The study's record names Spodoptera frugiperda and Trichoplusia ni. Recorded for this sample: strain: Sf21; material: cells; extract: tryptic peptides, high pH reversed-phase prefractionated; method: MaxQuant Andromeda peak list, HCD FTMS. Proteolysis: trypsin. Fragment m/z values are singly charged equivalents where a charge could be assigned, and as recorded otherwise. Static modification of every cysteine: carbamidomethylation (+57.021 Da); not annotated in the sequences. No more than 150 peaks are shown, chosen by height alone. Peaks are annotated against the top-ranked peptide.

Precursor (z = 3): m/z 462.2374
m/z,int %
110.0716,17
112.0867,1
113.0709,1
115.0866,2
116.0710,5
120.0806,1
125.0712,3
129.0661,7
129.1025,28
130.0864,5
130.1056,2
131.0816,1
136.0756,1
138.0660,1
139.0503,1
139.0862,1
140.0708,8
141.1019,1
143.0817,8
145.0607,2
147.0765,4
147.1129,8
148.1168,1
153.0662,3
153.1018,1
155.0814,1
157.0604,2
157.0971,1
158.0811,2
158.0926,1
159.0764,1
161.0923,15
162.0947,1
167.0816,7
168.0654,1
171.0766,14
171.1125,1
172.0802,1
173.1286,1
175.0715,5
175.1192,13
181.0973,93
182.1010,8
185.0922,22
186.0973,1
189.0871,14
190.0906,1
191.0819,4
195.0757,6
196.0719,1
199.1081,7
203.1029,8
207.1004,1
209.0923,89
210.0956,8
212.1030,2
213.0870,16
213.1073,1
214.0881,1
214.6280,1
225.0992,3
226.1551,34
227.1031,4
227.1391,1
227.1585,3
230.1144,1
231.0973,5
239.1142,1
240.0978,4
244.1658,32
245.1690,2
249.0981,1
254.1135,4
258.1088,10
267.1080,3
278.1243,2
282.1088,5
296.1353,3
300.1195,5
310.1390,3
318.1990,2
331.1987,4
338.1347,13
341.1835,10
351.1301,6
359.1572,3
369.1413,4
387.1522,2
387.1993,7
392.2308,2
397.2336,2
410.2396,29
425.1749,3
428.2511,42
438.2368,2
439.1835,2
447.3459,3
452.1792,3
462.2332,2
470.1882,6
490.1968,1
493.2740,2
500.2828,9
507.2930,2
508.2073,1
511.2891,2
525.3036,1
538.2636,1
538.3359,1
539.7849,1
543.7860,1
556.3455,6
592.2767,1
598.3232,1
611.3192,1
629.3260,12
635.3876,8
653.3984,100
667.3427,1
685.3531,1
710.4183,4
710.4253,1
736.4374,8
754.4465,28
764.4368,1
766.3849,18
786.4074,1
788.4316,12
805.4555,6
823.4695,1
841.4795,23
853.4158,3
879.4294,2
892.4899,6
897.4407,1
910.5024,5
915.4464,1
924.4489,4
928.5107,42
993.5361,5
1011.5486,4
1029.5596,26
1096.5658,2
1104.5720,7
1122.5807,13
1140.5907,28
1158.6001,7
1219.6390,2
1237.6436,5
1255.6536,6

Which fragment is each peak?
147.1129 = y1, 244.1658 = y2, 331.1987 = y3, 428.2511 = y4, 214.6280 = y4++, 556.3455 = y5, 653.3984 = y6, 754.4465 = y7, 841.4795 = y8, 928.5107 = y9, 1029.5596 = y10, 1158.6001 = y11, 1255.6536 = y12, 227.1031 = b2, 129.1025 = y1-H2O, 130.0864 = y1-NH3, 226.1551 = y2-H2O, 227.1391 = y2-NH3, 157.0971 = y3-H2O++, 410.2396 = y4-H2O, 538.3359 = y5-H2O, 635.3876 = y6-H2O, 318.1990 = y6-H2O++, 736.4374 = y7-H2O, 823.4695 = y8-H2O, 910.5024 = y9-H2O, 1011.5486 = y10-H2O, 1140.5907 = y11-H2O, 1237.6436 = y12-H2O, 209.0923 = b2-H2O, 338.1347 = b3-H2O, 439.1835 = b4-H2O, 199.1081 = a2, 147.0765 = int SS-CO, 157.0604 = int SS-H2O, 161.0923 = int TS-CO, 167.0816 = int PS-H2O, 171.0766 = int TS-H2O, 175.0715 = int SS, 185.0922 = int PS, 189.0871 = int TS, 203.1029 = int ET-CO, 213.0870 = int ET-H2O, 231.0973 = int ET, 507.2930 = int PKPSP, 130.1056 = y1-H2O 13C, 148.1168 = y1 13C, 162.0947 = int TS-CO 13C, 172.0802 = int TS-H2O 13C, 186.0973 = int PS 13C, 190.0906 = int TS 13C, 210.0956 = b2-H2O 13C, 214.0881 = int ET-H2O 13C, 227.1585 = y2-H2O 13C, 245.1690 = y2 13C

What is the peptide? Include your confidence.
EPETSSTPKPSPK
Match probability: 99%

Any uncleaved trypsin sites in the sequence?
No missed sites.

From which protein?
Serine/arginine repetitive matrix protein 2 (LOC118270277, A0A9R0EKP6, Spodoptera frugiperda), residues 1494 to 1506; it is shared, with other genes numbering 1.